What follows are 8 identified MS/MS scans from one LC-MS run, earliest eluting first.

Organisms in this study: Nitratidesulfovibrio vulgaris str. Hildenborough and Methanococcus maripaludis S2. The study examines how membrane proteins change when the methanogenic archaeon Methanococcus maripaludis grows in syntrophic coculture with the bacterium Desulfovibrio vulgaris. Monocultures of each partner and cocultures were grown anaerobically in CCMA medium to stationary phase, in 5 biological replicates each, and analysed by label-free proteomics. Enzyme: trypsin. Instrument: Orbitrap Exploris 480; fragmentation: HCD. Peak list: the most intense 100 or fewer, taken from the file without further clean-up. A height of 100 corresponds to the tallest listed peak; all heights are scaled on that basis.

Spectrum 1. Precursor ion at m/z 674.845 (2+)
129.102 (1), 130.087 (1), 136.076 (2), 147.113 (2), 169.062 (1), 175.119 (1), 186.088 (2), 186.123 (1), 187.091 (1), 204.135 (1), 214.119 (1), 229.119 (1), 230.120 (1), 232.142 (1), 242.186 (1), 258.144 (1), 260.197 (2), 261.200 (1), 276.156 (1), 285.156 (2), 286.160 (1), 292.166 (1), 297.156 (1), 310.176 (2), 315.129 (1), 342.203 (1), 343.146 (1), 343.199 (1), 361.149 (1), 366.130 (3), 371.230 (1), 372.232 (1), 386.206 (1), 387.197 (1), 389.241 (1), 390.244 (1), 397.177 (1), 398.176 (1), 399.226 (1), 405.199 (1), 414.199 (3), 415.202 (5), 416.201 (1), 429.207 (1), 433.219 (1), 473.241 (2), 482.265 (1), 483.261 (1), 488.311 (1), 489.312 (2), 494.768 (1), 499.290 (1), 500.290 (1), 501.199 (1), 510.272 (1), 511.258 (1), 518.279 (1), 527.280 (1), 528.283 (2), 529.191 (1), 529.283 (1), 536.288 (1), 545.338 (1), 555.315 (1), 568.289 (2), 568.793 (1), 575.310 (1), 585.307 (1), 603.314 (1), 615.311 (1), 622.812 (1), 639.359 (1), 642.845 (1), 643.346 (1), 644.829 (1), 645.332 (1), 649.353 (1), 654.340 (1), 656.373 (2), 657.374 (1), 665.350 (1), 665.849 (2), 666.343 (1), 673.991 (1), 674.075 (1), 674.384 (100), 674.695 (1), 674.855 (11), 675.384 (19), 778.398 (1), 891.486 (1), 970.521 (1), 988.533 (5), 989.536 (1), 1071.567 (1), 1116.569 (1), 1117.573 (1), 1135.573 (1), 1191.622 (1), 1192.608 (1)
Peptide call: NVM(+15.99)PLESKTEGK
Probability correct: 0.99
Ions assigned: 988.533 y9+, 568.289 y10++, 665.849 parent-H2O++, 147.113 y1+, 989.536 y9+ iso1, 361.149 b3+, 186.123 a2+, 129.102 y1-H2O+, 214.119 b2+, 642.845 parent-CH4SO++, 536.288 y10-CH4SO++, 1135.573 y10+, 649.353 y6+, 1071.567 y10-CH4SO+, 778.398 y7+, 568.793 y10++ iso1, 297.156 b3-CH4SO+, 494.768 y9++, 970.521 y9-H2O+, 130.087 y1-NH3+, 643.346 parent-CH4SO++ iso1, 343.146 b3-H2O+, 891.486 y8+, 204.135 y2+, 555.315 int. PLESK

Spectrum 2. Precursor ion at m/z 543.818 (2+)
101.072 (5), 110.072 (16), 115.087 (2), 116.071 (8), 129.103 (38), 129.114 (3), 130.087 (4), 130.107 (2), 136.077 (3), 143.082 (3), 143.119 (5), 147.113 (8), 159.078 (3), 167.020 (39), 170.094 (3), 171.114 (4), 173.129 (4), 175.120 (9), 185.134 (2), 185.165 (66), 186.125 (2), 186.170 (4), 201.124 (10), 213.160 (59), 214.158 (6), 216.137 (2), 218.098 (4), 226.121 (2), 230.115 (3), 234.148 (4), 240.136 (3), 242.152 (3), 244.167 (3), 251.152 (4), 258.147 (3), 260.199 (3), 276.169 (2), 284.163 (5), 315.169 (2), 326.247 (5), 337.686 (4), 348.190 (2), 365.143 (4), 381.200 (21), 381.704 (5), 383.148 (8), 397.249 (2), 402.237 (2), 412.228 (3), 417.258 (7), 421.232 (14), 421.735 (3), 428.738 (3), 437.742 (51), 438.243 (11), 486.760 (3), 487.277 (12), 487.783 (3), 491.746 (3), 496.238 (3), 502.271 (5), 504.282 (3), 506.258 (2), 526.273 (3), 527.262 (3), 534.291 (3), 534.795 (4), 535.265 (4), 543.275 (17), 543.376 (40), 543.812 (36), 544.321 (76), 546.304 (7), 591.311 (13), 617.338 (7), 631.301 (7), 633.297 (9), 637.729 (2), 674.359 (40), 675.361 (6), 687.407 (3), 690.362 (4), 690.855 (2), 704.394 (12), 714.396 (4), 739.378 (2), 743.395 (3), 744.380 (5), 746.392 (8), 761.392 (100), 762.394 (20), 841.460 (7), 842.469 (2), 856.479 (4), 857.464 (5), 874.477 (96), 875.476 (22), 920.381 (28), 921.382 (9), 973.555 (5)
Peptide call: LVISGAENRK
Probability correct: 0.99
Ions assigned: 761.392 y7+, 874.477 y8+, 185.165 a2+, 213.160 b2+, 437.742 y8++, 674.359 y6+, 129.103 y1-H2O+, 875.476 y8+ iso1, 381.200 y7++, 762.394 y7+ iso1, 487.277 y9++, 438.243 y8++ iso1, 201.124 int. IS, 147.113 y1+, 546.304 y4+, 617.338 y5+, 417.258 y3+, 675.361 y6+ iso1, 381.704 y7++ iso1, 973.555 y9+, 326.247 b3+, 130.087 y1-NH3+, 337.686 y6++, 186.170 a2+ iso1, 173.129 int. IS-CO, 428.738 y8-H2O++, 240.136 int. ISG-H2O, 258.147 int. ISG, 487.783 y9++ iso1, 129.114 imm(R), 130.107 y1-H2O+ iso1

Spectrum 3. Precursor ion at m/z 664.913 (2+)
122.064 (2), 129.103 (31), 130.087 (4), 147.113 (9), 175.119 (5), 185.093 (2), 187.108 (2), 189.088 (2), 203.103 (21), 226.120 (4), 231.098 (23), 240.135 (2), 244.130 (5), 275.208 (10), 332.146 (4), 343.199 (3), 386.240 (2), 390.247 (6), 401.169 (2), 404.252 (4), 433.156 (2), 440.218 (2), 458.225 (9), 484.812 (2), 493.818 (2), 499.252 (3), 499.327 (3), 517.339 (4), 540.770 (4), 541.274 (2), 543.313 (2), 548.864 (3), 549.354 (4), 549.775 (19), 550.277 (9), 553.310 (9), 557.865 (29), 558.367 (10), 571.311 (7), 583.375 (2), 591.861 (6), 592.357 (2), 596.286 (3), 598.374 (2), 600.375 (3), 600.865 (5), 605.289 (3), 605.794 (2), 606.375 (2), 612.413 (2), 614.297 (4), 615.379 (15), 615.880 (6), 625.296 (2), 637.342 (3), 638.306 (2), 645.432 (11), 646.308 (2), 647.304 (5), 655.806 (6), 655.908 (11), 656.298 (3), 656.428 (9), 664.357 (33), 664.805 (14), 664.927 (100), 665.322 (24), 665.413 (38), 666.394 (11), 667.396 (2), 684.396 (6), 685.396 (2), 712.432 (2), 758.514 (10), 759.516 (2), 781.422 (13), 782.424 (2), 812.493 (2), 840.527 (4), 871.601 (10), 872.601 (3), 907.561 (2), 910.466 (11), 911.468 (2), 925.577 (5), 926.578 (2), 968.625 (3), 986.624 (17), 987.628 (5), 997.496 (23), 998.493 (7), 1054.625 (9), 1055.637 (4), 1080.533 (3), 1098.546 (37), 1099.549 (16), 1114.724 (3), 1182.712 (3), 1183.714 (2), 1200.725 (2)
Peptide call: VDKDLIKIEKK
Probability correct: 0.99
Ions assigned: 129.103 y1-H2O+, 557.865 y9++, 986.624 y8+, 615.379 y10++, 655.908 parent-H2O++, 645.432 y5+, 871.601 y7+, 558.367 y9++ iso1, 275.208 y2+, 758.514 y6+, 147.113 y1+, 458.225 b4+, 1054.625 b9+, 571.311 b5+, 684.396 b6+, 591.861 b10++, 615.880 y10++ iso1, 925.577 b8+, 987.628 y8+ iso1, 130.087 y1-NH3+, 517.339 y4+, 404.252 y3+, 549.354 y9-NH3++, 1055.637 b9+ iso1, 548.864 y9-H2O++, 1114.724 y9+, 1182.712 b10+, 343.199 b3+, 499.327 y4-H2O+, 968.625 y8-H2O+, 872.601 y7+ iso1, 484.812 y8-H2O++, 440.218 b4-H2O+, 606.375 y10-H2O++, 386.240 y3-H2O+, 1183.714 b10+ iso1, 926.578 b8+ iso1, 543.313 a5+, 812.493 b7+, 759.516 y6+ iso1, 907.561 b8-H2O+, 685.396 b6+ iso1, 493.818 y8++, 187.108 a2+
Probable co-eluting peptide: TETSEDLYSKR [z=2] - 175.119 y1+, 231.098 b2+, 332.146 b3+, 390.247 y3+, 553.310 y4+, 666.394 y5+, 781.422 y6+, 910.466 y7+, 997.496 y8+, 1098.546 y9+

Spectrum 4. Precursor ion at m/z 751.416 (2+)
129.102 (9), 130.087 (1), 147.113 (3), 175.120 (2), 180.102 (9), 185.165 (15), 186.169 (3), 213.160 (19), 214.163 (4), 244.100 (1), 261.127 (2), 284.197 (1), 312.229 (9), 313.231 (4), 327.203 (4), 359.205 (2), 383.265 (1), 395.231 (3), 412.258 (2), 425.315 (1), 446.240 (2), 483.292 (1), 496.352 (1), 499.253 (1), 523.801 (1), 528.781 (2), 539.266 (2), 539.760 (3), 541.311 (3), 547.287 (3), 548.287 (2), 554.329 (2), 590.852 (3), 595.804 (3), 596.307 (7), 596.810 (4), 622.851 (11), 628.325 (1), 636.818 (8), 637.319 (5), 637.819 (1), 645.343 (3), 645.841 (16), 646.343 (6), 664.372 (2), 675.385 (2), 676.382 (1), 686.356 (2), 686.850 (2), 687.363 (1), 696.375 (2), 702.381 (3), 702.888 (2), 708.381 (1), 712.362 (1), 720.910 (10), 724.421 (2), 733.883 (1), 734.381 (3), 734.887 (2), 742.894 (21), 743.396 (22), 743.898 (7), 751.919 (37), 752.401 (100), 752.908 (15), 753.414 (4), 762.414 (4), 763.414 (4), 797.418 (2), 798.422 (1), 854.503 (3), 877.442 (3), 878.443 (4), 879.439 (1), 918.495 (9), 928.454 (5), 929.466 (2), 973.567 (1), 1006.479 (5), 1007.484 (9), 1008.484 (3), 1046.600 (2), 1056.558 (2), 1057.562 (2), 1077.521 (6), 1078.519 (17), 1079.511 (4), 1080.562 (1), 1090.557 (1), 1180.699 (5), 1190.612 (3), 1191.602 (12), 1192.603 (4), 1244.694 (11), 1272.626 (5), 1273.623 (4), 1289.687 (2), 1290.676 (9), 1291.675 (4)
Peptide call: VIVLAEDSKTSPSR
Probability correct: 0.99
Ions assigned: 213.160 b2+, 185.165 a2+, 312.229 b3+, 1077.521 y10+, 1006.479 y9+, 313.231 b3+ iso1, 762.414 y7+, 763.414 y7+ iso1, 214.163 b2+ iso1, 877.442 y8+, 1190.612 y11+, 645.343 y12++, 547.287 y5+, 595.804 y11++, 186.169 a2+ iso1, 1289.687 y12+, 548.287 y5+ iso1, 539.266 y10++, 664.372 b13++, 175.120 y1+, 446.240 y4+, 675.385 y6+, 359.205 y3+, 496.352 b5+, 425.315 b4+, 284.197 int. VLA

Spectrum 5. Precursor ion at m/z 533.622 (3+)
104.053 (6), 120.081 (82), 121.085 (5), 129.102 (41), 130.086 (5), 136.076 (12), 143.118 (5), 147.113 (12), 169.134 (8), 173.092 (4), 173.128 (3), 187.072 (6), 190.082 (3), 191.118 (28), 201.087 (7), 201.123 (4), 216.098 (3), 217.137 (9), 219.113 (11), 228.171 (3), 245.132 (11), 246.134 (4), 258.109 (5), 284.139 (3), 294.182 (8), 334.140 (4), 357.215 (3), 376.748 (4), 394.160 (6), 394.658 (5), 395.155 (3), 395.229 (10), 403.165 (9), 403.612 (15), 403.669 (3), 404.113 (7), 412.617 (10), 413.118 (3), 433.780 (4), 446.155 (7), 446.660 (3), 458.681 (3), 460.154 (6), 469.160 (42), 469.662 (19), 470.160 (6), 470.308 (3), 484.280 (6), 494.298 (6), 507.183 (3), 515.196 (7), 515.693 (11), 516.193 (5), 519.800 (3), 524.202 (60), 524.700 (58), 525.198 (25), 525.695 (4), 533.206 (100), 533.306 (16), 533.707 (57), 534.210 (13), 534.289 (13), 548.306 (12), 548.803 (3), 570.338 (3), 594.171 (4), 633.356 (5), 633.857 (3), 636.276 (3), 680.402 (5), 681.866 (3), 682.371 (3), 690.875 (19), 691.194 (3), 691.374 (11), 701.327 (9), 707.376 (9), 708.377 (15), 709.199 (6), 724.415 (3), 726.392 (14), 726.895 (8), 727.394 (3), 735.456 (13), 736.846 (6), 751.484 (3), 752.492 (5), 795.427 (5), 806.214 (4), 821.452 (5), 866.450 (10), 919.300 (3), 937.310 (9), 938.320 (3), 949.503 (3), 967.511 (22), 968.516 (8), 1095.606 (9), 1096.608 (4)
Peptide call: FADAVKTADSVVTFK
Probability correct: 0.99
Ions assigned: 120.081 imm(F), 129.102 y1-H2O+, 191.118 a2+, 967.511 y9+, 690.875 y13++, 726.392 y14++, 147.113 y1+, 548.306 y10++, 691.374 y13++ iso1, 219.113 b2+, 395.229 y3+, 1095.606 y10+, 726.895 y14++ iso1, 294.182 y2+, 968.516 y9+ iso1, 494.298 y4+, 795.427 y7+, 633.356 y12++, 121.085 imm(F) iso1, 258.109 int. ADA, 680.402 y6+, 130.086 y1-NH3+, 334.140 b3+, 1096.608 y10+ iso1, 682.371 y13-H2O++ iso1, 548.803 y10++ iso1, 681.866 y13-H2O++, 949.503 y9-H2O+, 633.857 y12++ iso1, 727.394 y14++ iso2

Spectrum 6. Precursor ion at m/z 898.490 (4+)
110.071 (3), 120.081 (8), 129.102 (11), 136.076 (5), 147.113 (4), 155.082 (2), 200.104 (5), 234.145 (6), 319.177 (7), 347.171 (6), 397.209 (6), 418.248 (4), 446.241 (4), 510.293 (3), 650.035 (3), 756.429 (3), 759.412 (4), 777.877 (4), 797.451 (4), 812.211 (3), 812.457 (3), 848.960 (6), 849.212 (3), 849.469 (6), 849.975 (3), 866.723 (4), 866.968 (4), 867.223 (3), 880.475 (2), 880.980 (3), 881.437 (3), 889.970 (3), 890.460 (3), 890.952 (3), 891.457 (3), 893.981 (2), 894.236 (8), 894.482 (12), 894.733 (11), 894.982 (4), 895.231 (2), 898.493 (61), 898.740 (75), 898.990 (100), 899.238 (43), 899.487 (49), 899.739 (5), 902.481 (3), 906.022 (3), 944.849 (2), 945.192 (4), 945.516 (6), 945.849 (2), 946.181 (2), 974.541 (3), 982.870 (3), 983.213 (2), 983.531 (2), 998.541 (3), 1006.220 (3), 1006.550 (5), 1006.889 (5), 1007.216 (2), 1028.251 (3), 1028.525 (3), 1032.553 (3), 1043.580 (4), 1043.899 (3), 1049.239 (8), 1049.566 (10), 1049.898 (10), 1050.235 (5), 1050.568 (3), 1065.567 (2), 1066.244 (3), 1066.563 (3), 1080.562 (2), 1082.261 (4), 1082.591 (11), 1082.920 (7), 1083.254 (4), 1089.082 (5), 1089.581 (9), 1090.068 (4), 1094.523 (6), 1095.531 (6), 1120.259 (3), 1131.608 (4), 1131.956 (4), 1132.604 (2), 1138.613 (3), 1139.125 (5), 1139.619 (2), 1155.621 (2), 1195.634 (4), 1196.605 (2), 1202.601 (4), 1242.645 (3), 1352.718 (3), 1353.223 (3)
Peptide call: AGAFVEALKDAELVNDHITLKIDENKFVIYSK
Probability correct: 0.99
Ions assigned: 894.482 parent-NH3++++ iso1, 894.733 parent-NH3++++ iso2, 129.102 y1-H2O+, 1082.591 y28+++ iso1, 1049.898 y27+++ iso2, 1049.566 y27+++ iso1, 1089.581 y18++ iso1, 894.236 parent-NH3++++, 1049.239 y27+++, 120.081 imm(F), 1082.920 y28+++ iso2, 319.177 a4+, 347.171 b4+, 397.209 y3+, 234.145 y2+, 200.104 b3+, 1006.550 y26+++ iso1, 1006.889 y26+++ iso2, 1050.235 y27+++ iso3, 1089.082 y18++, 136.076 imm(Y), 1082.261 y28+++, 759.412 b8+, 446.241 b5+, 894.982 parent-NH3++++ iso3, 1083.254 y28+++ iso3, 1202.601 b12+, 418.248 a5+, 147.113 y1+, 974.541 y16++, 756.429 y6+, 650.035 y16+++, 1242.645 y10+, 906.022 y15++, 110.071 imm(H), 1006.220 y26+++, 1138.613 y19++, 1352.718 y23++, 510.293 y4+, 1353.223 y23++ iso1, 944.849 y24+++, 1080.562 y18-NH3++, 893.981 parent-H2O++++, 1065.567 b29+++, 1007.216 y26+++ iso3

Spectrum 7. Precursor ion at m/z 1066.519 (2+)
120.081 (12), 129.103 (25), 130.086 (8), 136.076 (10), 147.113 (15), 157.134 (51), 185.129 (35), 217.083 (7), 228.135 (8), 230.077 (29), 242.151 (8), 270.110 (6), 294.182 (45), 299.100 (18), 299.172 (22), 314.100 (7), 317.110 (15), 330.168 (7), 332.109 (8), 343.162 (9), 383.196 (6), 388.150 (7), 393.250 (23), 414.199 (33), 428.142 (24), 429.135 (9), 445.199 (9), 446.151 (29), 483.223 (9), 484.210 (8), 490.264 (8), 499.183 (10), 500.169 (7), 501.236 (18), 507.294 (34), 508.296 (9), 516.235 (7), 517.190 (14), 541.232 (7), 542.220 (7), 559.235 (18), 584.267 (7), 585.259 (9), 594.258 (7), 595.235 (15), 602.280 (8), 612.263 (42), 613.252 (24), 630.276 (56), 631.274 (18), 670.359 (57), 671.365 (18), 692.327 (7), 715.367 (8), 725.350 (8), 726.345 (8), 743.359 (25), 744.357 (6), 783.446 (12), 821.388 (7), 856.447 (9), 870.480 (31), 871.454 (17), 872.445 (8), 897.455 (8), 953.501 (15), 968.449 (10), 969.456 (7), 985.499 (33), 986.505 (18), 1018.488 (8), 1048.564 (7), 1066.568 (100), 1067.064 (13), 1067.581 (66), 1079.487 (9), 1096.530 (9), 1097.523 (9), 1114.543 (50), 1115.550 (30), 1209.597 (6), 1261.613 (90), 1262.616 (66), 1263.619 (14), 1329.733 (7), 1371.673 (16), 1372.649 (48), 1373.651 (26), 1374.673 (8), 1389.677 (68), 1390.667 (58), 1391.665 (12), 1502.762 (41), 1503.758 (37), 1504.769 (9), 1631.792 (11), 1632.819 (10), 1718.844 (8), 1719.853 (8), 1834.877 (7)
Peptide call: AINDSEIQFEDSIYNVFK
Probability correct: 0.99
Ions assigned: 1261.613 y10+, 1389.677 y11+, 1262.616 y10+ iso1, 670.359 y5+, 630.276 b6+, 157.134 a2+, 1114.543 y9+, 1372.649 y11-NH3+, 294.182 y2+, 612.263 b6-H2O+, 1502.762 y12+, 1503.758 y12+ iso1, 185.129 b2+, 507.294 y4+, 985.499 y8+, 414.199 b4+, 870.480 y7+, 1115.550 y9+ iso1, 446.151 int. NDSE, 230.077 int. ND, 1373.651 y11-NH3+ iso1, 129.103 y1-H2O+, 743.359 b7+, 613.252 b6-NH3+, 393.250 y3+, 299.172 b3+, 986.505 y8+ iso1, 299.100 int. NDS-H2O, 631.274 b6+ iso1, 671.365 y5+ iso1, 501.236 b5+, 1371.673 y11-H2O+, 147.113 y1+, 317.110 int. NDS, 1263.619 y10+ iso2, 783.446 y6+, 120.081 imm(F), 1631.792 y13+, 136.076 imm(Y), 483.223 b5-H2O+, 1097.523 y9-NH3+, 1504.769 y12+ iso2, 1096.530 y9-H2O+, 343.162 int. IND, 508.296 y4+ iso1, 1018.488 b9+, 725.350 b7-H2O+, 490.264 y4-NH3+, 1719.853 y14+ iso1, 228.135 int. IN, 242.151 int. IQ, 484.210 b5-NH3+, 715.367 a7+, 332.109 int. DSE, 602.280 a6+, 1718.844 y14+, 130.086 y1-NH3+, 314.100 int. DSE-H2O, 330.168 int. SEI, 217.083 int. SE, 744.357 b7+ iso1

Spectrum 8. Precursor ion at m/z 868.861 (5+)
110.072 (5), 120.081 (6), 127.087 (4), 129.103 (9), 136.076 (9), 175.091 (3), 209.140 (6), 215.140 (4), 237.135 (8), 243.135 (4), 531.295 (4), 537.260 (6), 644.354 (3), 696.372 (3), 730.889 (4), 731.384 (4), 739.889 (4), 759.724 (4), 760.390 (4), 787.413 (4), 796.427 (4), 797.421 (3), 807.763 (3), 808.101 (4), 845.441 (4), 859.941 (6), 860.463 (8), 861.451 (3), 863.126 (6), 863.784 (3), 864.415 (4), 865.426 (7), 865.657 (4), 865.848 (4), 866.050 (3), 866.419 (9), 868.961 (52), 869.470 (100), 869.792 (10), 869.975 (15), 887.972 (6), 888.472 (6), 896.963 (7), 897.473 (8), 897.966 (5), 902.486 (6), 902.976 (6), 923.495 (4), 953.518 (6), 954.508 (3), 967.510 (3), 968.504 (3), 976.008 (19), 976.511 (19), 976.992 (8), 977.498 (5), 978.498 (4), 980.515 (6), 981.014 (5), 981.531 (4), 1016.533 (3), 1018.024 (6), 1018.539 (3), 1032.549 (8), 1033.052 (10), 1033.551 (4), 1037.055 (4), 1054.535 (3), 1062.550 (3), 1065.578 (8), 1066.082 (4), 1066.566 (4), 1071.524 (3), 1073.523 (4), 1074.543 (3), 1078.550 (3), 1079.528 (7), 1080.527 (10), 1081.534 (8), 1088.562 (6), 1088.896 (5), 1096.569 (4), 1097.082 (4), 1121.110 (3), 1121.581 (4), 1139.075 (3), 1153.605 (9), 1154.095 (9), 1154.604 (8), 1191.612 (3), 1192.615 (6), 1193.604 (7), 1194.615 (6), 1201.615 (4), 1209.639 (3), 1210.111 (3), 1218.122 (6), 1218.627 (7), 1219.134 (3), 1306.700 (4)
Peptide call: HVIEFKPLNPSESISNLENQIFNGLKGFYEKTNNKYK
Probability correct: 0.90
Ions assigned: 976.008 y16++, 976.511 y16++ iso1, 1033.052 y17++ iso1, 129.103 y1-H2O+, 136.076 imm(Y), 1153.605 y19++, 1032.549 y17++, 897.473 b16++ iso1, 237.135 b2+, 896.963 b16++, 1218.627 y20++ iso1, 120.081 imm(F), 888.472 b16-H2O++ iso1, 887.972 b16-H2O++, 953.518 b17++, 209.140 a2+, 1218.122 y20++, 902.486 y15++, 1018.024 b18++, 110.072 imm(H), 1033.551 y17++ iso2, 739.889 b13++, 759.724 b20+++, 730.889 b13-H2O++, 531.295 b14+++, 787.413 b14-H2O++, 731.384 b13-H2O++ iso1, 760.390 y12++, 1096.569 y18++, 796.427 b14++, 845.441 y14++, 967.510 y16-NH3++, 696.372 b12++, 1139.075 b20++, 1219.134 y20++ iso2